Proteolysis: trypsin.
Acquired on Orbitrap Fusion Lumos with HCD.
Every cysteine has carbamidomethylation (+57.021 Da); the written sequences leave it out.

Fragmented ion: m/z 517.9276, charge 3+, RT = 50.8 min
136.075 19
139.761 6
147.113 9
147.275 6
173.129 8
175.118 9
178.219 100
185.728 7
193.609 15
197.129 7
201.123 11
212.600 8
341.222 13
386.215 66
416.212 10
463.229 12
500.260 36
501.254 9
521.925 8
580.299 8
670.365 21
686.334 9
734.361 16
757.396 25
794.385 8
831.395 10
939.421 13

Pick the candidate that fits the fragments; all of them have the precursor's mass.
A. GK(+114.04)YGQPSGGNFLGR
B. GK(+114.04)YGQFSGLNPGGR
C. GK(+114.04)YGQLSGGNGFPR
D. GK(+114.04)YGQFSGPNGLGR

Option B. The matched b and y ions number 2 for A, 8 for B, 2 for C and 5 for D.

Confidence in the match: near certain
Fragment ions:
136.08 imm Y
175.12 y1
193.61 y4^2
386.22 y4
463.23 b3
500.26 y5
670.37 y7
757.40 y8
939.42 b8